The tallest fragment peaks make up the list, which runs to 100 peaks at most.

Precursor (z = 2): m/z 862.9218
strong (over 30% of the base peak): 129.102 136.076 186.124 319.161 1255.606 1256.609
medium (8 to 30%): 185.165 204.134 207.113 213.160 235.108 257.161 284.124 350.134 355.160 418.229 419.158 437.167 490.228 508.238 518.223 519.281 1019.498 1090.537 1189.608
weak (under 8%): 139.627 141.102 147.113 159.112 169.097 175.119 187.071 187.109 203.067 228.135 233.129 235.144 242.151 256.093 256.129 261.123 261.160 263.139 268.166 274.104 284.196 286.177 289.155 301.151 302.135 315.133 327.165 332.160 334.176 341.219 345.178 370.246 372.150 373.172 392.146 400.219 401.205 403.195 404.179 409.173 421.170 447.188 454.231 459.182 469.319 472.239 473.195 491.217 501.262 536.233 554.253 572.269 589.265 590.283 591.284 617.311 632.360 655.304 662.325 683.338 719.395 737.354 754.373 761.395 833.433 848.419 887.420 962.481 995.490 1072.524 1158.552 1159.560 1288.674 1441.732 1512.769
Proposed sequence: YADSVVAGENSITVN[Deamidated]GK [near certain, 99%]
Modifications: deamidation on N15 | Chemical formula: C73H117N19O29 | Calculated monoisotopic mass: 1723.8265 Da | Explained intensity: 58% | Bond coverage: 15 of 16 | Neutral mass: 1723.829 Da | Residues whose order the peaks leave open: Y1-A2
What each peak is: 129.10 -> y1-H2O | 136.08 -> imm. Y | 147.11 -> y1 | 186.12 -> y2-H2O | 187.11 -> y2-NH3 | 204.13 -> y2 | 207.11 -> a2 | 228.14 -> internal VAG | 235.11 -> b2 | 256.09 -> internal ADS-H2O | 268.17 -> internal SVV-H2O | 274.10 -> internal ADS | 286.18 -> internal SVV | 301.15 -> y3-H2O | 302.14 -> y3-NH3 | 319.16 -> y3 | 350.13 -> b3 | 372.15 -> internal AGEN | 373.17 -> internal ADSV | 400.22 -> y4-H2O | 401.21 -> y4-NH3 | 409.17 -> a4 | 418.23 -> y4 | 419.16 -> b4-H2O | 437.17 -> b4 | 501.26 -> y5-H2O | 508.24 -> a5 | 518.22 -> b5-H2O | 519.28 -> y5 | 536.23 -> b5 | 632.36 -> y6 | 719.40 -> y7 | 737.35 -> y15-NH3++ | 833.43 -> y8 | 962.48 -> y9 | 1019.50 -> y10 | 1072.52 -> y11-H2O | 1090.54 -> y11 | 1189.61 -> y12 | 1288.67 -> y13

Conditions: Digest: trypsin. Acquired on Q Exactive HF with HCD.